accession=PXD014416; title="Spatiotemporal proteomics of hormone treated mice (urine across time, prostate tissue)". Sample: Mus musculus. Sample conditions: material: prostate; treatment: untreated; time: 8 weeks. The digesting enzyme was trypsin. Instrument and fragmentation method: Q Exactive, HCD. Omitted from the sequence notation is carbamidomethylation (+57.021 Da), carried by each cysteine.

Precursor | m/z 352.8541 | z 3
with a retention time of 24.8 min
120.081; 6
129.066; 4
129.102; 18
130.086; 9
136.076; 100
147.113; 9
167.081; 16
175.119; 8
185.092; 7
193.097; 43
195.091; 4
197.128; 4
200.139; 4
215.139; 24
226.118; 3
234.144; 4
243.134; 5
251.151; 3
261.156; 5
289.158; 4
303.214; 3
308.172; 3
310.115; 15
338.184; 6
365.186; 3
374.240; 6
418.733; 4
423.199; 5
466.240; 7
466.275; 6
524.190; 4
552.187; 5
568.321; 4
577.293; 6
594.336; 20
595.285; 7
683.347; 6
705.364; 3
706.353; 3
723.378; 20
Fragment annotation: y1 at 147.113 | y2 at 303.214 | y3 at 466.275 | y4 at 594.336 | y5 at 723.378 | y6^2+ at 418.733 | y1-H2O at 129.102 | y1-NH3 at 130.086 | y4-NH3^2+ at 289.158 | y5-H2O at 705.364 | y5-NH3 at 706.353 | a2 at 193.097 | internal-LE-CO at 215.139 | internal-LE at 243.134 | Y immonium at 136.076
Peptide: GYLEQYRK (prob. 0.99)
Precursor mass error: +0.5 ppm
Bonds covered: 6 of 7